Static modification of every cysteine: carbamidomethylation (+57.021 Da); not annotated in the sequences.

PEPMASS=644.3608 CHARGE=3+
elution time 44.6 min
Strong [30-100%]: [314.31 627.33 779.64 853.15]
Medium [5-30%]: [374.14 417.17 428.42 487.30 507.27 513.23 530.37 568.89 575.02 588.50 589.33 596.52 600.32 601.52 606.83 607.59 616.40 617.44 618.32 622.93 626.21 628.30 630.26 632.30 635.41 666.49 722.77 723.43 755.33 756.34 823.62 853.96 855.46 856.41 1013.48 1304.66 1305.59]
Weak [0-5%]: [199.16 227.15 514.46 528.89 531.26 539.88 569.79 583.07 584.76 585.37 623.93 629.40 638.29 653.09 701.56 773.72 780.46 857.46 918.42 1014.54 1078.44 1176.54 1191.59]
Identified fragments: 417.17 (y3 +QNR), 530.37 (y4 +I), 627.33 (y5 +P), 314.31 (y5^2+), 755.33 (y7 +GA), 918.42 (y8 +Y), 584.76 (y10^2+ +HL), 666.49 (y11^2+ +Y), 722.77 (y12^2+ +L), 779.64 (y13^2+ +I), 853.15 (y14^2+ +M[+15.9949]), 568.89 (y14^3+), 606.83 (y15^3+ +I), 227.15 (b2 +II), 374.14 (b3 +M[+15.9949]), 487.30 (b4 +I), 600.32 (b5 +L), 1013.48 (b8 +YHL), 1176.54 (b9 +Y), 617.44 (b10^2+ +G), 1304.66 (b11 +A), 701.56 (b12^2+ +P), 513.23 (y4-17), 199.16 (a2), 531.26 (y4 isotope), 601.52 (b5 isotope), 628.30 (y5 isotope), 756.34 (y7 isotope)
Likeliest peptide: IIM[+15.9949]ILYHLYGAPIQNR, probability 0.99
PTMs: oxidation on M3; Precursor error: +5.5 ppm; Share of listed intensity explained: 61%; Precursor neutral mass: 1930.061 Da; Order not shown by the fragments: H7-L8, Q14-R16

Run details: Instrument used: Orbitrap Fusion ETD. Fragmentation used: CID. Low-resolution MS/MS; allow 0.5 m/z on fragment masses. Material: synthetic peptides.